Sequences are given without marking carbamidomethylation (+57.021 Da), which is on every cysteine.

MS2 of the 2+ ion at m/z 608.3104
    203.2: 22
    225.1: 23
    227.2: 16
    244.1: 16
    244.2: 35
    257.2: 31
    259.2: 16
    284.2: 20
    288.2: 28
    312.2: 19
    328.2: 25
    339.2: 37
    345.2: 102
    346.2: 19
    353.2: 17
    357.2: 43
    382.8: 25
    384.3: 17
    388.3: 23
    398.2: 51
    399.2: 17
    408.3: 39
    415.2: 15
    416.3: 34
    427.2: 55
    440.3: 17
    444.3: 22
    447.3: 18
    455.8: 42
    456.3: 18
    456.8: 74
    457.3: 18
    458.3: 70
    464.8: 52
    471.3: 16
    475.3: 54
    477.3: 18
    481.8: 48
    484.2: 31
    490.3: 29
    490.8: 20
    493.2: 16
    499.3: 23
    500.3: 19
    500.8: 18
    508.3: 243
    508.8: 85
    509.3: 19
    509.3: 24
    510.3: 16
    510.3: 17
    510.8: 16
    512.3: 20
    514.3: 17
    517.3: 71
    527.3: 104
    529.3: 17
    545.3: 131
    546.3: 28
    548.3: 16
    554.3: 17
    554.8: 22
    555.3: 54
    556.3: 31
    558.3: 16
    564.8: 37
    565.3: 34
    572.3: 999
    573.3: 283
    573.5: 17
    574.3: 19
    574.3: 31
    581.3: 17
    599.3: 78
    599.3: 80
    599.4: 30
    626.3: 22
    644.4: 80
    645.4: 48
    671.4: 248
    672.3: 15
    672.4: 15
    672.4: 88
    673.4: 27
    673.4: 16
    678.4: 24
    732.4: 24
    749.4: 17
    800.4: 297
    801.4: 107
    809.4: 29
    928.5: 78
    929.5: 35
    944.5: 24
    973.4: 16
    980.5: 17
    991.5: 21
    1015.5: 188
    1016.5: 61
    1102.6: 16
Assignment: SLSQEVPHYR, 0.99
Theoretical neutral mass: 1214.6044 Da
Precursor mass error: +1.5 ppm
Bonds covered: 7 of 9
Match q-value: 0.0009
Species: Saccharomyces cerevisiae
Measured neutral mass: 1214.606 Da
Order not fixed by the main ion series: H8-R10
Peak labels: {"288.2": "b3", "388.3": "a4", "398.2": "b4-H2O", "416.3": "b4", "458.3": "y3-NH3", "464.8": "y7++", "475.3": "y3", "508.3": "y8++", "517.3": "a5", "527.3": "b5-H2O", "545.3": "b5", "546.3": "b5 M+1", "555.3": "y4-NH3", "564.8": "y9++", "572.3": "y4", "573.3": "y4 M+1", "599.3": "prec-H2O++", "626.3": "b6-H2O", "644.4": "b6", "671.4": "y5", "672.3": "y5 M+1", "800.4": "y6", "801.4": "y6 M+1", "928.5": "y7", "929.5": "y7 M+1", "1015.5": "y8", "1016.5": "y8 M+1"}

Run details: Derived from Saccharomyces cerevisiae. Experimental condition: strain: BY4741; material: isolated vacuoles; genotype: vps35 deletion; time: stationary phase. Digestion enzyme: trypsin. Fragment masses are of low resolution, good to about 0.5 m/z.